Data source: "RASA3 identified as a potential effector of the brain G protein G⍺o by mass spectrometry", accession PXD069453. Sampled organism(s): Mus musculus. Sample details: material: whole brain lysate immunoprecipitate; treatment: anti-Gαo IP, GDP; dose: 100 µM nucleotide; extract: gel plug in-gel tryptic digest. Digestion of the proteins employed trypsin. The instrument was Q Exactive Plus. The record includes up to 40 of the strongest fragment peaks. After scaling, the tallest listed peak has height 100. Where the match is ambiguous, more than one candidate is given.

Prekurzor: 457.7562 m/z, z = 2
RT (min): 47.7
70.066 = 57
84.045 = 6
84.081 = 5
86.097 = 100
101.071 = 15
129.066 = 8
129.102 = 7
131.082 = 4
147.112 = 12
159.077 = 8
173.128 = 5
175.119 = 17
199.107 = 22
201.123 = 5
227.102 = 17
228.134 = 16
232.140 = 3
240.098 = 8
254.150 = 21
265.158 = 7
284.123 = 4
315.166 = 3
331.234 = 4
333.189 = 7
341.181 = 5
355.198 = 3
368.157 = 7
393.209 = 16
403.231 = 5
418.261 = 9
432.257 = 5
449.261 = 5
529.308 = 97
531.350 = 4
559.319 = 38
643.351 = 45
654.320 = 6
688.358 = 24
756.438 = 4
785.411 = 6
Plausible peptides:
1. ASINPVTGR, probability 0.99
PTMs: none
Chemical formula: C38H67N13O13
Backbone bonds with an ion: 7 of 8
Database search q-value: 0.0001
From protein: Chaperone Ric-8A (Ric8a, Q3TIR3)
Protein's organism: Mus musculus
Neutral mass: 913.498 Da
Residues whose order the peaks leave open: A1-S2
Ion assignments: 86.10 -> imm. L/I, 529.31 -> y5, 70.07 -> imm. P, 643.35 -> y6, 254.15 -> b3-18, 175.12 -> y1, 228.13 -> int. IN, 159.08 -> b2, 333.19 -> y3, 265.16 -> y5^2+, 173.13 -> int. SI-28, 201.12 -> int. SI, 432.26 -> y4, 131.08 -> a2, 756.44 -> y7, 355.20 -> int. PVTG, 315.17 -> int. SIN, 232.14 -> y2
Likely also present: GAPEGVIDR, 2+, precursor 457.24. Ions: 129.07 -> b2, 403.23 -> y3, 559.32 -> y5, 688.36 -> y6, 785.41 -> y7